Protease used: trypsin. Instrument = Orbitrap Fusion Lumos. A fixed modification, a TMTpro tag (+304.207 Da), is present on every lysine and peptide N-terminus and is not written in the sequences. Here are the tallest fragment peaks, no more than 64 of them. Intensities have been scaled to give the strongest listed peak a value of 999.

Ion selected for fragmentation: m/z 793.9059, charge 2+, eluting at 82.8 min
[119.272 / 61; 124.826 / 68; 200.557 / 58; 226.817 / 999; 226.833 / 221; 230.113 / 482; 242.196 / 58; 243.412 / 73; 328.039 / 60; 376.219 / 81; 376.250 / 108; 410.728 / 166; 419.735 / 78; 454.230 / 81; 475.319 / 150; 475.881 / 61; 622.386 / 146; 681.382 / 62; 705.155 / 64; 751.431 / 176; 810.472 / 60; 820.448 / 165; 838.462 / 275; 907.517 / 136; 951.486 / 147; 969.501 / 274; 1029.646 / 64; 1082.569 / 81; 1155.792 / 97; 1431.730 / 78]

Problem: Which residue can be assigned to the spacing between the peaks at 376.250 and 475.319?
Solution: The two peaks differ by 99.069; this matches valine (V), residue mass 99.068.

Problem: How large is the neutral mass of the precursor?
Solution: By the relation M = (m/z − 1.00728) × 2, M is 1585.797 Da.

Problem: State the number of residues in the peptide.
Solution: A total of 12 residues.

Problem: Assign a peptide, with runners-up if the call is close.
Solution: AVFESMLSSTPN, 99%

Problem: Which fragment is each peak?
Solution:
  230.11 y2
  376.25 b1
  475.32 b2
  622.39 b3
  751.43 b4
  820.45 b5-H2O
  838.46 b5
  951.49 b6-H2O
  969.50 b6